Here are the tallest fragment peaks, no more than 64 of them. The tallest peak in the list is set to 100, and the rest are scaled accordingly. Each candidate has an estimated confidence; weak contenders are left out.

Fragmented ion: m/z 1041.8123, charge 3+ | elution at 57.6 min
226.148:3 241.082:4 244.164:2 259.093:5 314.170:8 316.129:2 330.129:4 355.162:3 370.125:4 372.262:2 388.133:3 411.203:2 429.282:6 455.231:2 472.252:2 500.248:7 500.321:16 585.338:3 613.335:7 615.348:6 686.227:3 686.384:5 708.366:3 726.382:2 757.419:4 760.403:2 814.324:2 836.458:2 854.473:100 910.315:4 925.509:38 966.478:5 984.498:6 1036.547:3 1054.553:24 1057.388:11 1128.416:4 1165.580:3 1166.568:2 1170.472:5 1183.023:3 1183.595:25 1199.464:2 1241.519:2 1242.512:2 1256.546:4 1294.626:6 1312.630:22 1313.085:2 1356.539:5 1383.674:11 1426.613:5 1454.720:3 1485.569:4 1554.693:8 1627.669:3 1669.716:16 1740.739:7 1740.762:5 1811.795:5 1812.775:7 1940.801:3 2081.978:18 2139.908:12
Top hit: AIEWLFSHPDDDGADAAEEEAPAADAGPKK (almost certain)
Formula: C136H199N35O50 | Precursor error: +1.5 ppm | Bond coverage: 20 of 29 | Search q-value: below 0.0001 | Source protein: Ubiquitin carboxyl-terminal hydrolase (SMACR_09023, A0A8S8ZXH7) | Position in protein: 686-715 | Neutral mass: 3122.415 Da
Ions assigned:
226.148 3 ?
241.082 4 EE-H2O internal
244.164 2 ?
259.093 5 EE internal
314.170 8 b3
316.129 2 EW internal
330.129 4 AEE internal
355.162 3 PAAD internal
370.125 4 EEE-H2O internal
372.262 2 y3
388.133 3 EEE internal
411.203 2 ?
429.282 6 y4
455.231 2 ?
472.252 2 a4
500.248 7 b4
500.321 16 y5
585.338 3 a5
613.335 7 b5
615.348 6 y6
686.227 3 ?
686.384 5 y7
708.366 3 ?
726.382 2 ?
757.419 4 y8
760.403 2 b6
814.324 2 ?
836.458 2 y9-H2O
854.473 100 y9
910.315 4 ?
925.509 38 y10
966.478 5 b8-H2O
984.498 6 b8
1036.547 3 y11-H2O
1054.553 24 y11
1057.388 11 ?
1128.416 4 ?
1165.580 3 y12-H2O
1166.568 2 y12-NH3
1170.472 5 ?
1183.023 3 ?
1183.595 25 y12
1199.464 2 ?
1241.519 2 ?
1242.512 2 ?
1256.546 4 ?
1294.626 6 y13-H2O
1312.630 22 y13
1313.085 2 ?
1356.539 5 ?
1383.674 11 y14
1426.613 5 b12
1454.720 3 y15
1485.569 4 ?
1554.693 8 b14
1627.669 3 ?
1669.716 16 b15
1740.739 7 b16
1740.762 5 ?
1811.795 5 b17
1812.775 7 ?
1940.801 3 b18
2081.978 18 ?
2139.908 12 y22

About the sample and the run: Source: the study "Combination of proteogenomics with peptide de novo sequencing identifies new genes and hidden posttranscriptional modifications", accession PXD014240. Sample: Sordaria macrospora. The sample: strain: R19027 (wild type); genotype: wild type; genome: PRJNA391581; material: mycelium; time: 7 days; medium: BMM liquid medium; method: trypsin digestion, pH 8. Protease: trypsin.